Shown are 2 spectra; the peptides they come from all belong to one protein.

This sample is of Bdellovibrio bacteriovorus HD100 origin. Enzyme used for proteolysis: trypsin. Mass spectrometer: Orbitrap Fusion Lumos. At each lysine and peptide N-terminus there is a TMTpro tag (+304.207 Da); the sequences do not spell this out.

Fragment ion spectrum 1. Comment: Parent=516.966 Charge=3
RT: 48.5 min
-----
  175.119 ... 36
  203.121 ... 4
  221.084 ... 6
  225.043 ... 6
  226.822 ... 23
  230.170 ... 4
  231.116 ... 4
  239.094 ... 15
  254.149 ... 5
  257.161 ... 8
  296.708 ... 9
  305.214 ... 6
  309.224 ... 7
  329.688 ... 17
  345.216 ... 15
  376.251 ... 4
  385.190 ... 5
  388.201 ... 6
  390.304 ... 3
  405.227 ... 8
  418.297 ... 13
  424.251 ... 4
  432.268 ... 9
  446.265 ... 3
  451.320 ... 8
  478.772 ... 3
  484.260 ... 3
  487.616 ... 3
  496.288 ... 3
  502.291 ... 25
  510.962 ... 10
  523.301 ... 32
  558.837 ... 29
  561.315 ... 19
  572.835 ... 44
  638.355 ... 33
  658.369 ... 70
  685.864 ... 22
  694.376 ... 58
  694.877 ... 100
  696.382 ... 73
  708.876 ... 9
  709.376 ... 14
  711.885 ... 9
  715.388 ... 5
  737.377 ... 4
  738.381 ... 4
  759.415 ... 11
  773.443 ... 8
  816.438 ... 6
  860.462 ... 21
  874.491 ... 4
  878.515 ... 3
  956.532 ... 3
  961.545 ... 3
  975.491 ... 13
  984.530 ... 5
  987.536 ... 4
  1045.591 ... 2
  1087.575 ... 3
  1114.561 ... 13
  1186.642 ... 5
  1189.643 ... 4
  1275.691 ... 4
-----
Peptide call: IRDTTPGVMVR (high)
Assignments: y(1) at 175.12 | y(3) at 405.23 | y(5) at 561.32 | y(6) at 658.37 | y(6)++ at 329.69 | y(7) at 759.42 | y(8) at 860.46 | y(9) at 975.49 | b(1) at 418.30 | b(3)++ at 345.22 | b(5)++ at 446.27 | b(7) at 1045.59 | b(7)++ at 523.30 | b(8)++ at 572.84 | b(9) at 1275.69 | b(9)++ at 638.36 | y(2)-NH3 at 257.16 | y(3)-NH3 at 388.20 | y(10)-NH3 at 1114.56 | b(4)-NH3 at 773.44 | b(5)-NH3 at 874.49 | a(1) at 390.30 | parent-H2O+++ at 510.96 | int VM-CO at 203.12 | int VM at 231.12 | int PGV at 254.15 | int PGVM at 385.19 | int PGVMV at 484.26 | whole tag at 305.21

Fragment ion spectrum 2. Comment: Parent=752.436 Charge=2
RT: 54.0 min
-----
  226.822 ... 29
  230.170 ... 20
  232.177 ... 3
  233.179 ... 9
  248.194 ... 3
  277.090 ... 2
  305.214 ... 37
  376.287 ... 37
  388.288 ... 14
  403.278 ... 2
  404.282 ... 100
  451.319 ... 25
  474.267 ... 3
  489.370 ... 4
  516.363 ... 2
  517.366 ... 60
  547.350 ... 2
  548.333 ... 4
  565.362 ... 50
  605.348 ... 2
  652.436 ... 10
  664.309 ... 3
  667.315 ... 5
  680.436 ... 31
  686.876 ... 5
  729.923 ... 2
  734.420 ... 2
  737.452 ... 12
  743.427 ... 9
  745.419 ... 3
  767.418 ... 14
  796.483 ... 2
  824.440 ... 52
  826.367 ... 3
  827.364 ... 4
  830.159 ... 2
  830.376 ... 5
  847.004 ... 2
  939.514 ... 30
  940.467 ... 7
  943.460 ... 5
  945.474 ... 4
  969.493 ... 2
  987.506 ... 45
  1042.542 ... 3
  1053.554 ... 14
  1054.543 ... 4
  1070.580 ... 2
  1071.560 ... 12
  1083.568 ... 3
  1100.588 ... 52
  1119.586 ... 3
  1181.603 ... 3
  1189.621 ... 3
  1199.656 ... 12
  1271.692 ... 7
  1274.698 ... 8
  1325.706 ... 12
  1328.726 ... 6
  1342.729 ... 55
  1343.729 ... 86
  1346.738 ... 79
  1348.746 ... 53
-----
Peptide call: VLYGSDNK (high)
Assignments: y(1) at 451.32 | y(2) at 565.36 | y(4) at 767.42 | y(5) at 824.44 | y(6) at 987.51 | y(7) at 1100.59 | b(1) at 404.28 | b(2) at 517.37 | b(3) at 680.44 | b(4) at 737.45 | b(6) at 939.51 | b(7) at 1053.55 | y(2)-H2O at 547.35 | y(2)-NH3 at 548.33 | y(6)-H2O at 969.49 | y(7)-NH3 at 1083.57 | a(1) at 376.29 | a(2) at 489.37 | a(3) at 652.44 | parent-H2O++ at 743.43 | whole tag at 305.21

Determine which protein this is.
D-alanyl-D-alanine carboxypeptidease, putative (Bd1951, Q6MLQ6).

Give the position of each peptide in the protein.
IRDTTPGVMVR (18-28), VLYGSDNK (324-331).

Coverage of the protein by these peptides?
They account for 19 of the protein's 353 residues (5%).